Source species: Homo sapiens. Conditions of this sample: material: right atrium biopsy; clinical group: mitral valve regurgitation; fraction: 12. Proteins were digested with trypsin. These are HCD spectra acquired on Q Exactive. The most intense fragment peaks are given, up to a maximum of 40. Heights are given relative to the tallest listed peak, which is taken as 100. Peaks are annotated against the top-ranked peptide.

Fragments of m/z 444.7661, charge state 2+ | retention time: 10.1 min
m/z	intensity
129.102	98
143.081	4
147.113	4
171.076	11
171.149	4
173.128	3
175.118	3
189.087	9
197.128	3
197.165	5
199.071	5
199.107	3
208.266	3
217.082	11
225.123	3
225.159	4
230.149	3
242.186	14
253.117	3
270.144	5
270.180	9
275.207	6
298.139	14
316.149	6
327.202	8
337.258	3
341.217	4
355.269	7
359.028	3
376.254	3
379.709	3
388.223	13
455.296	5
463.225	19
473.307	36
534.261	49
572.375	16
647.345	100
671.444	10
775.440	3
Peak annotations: y7 at 647.35; y6 at 534.26; y5 at 463.23; b2 at 242.19; y8++ at 388.22; b3 at 355.27; b2-NH3 at 225.16; y1 at 175.12; b3-H2O at 337.26; y8 at 775.44; y8-NH3++ at 379.71
Leading candidate: LKLAGSSGR (99%)
Modifications: none
Chemical formula: C37H69N13O12
Calculated mass: 887.5189 Da
Mass error: -1.4 ppm
Explained intensity: 42%
Bonds covered: 5 of 8
Organism: Homo sapiens
Neutral mass: 887.518 Da